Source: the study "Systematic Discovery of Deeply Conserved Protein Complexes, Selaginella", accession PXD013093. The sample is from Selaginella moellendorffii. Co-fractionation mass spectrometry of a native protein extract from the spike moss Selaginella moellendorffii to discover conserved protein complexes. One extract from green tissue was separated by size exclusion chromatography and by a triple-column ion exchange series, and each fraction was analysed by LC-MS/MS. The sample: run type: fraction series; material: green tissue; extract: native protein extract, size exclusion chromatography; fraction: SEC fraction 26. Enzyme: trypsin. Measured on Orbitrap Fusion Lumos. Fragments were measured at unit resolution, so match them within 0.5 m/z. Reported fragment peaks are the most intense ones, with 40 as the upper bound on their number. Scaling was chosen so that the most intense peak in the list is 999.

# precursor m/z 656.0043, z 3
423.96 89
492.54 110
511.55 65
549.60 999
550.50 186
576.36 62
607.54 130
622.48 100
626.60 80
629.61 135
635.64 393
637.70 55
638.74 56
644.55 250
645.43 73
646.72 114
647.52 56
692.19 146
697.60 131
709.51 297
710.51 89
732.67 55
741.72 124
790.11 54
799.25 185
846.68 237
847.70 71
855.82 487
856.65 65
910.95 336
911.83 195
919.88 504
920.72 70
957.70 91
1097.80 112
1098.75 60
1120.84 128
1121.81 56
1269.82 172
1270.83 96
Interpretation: KQLDVLPYYHSFWNR (secure)
Mods: none; Molecular formula: C94H132N24O23; Monoisotopic mass: 1964.9897 Da; Error: +0.7 ppm; Intensity explained: 53%; Backbone bonds with an ion: 10 of 14; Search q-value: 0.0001; Order not fixed by the main ion series: P7-Y8, F12-R15
Peak assignments:
423.96 89 "?"
492.54 110 "?"
511.55 65 "?"
549.60 999 "?"
550.50 186 "?"
576.36 62 "?"
607.54 130 "?"
622.48 100 "y4"
626.60 80 "y9-H2O++"
629.61 135 "b10++"
635.64 393 "y9++"
637.70 55 "?"
638.74 56 "?"
644.55 250 "?"
645.43 73 "?"
646.72 114 "?"
647.52 56 "?"
692.19 146 "y10++"
697.60 131 "b6"
709.51 297 "y5"
710.51 89 "y5 M+1"
732.67 55 "y11-H2O++"
741.72 124 "y11++"
790.11 54 "y12-H2O++"
799.25 185 "y12++"
846.68 237 "y6 or y13-H2O++"
847.70 71 "?"
855.82 487 "y13++"
856.65 65 "?"
910.95 336 "?"
911.83 195 "?"
919.88 504 "y14++"
920.72 70 "?"
957.70 91 "b8"
1097.80 112 "?"
1098.75 60 "?"
1120.84 128 "b9"
1121.81 56 "b9 M+1"
1269.82 172 "y9"
1270.83 96 "y9 M+1"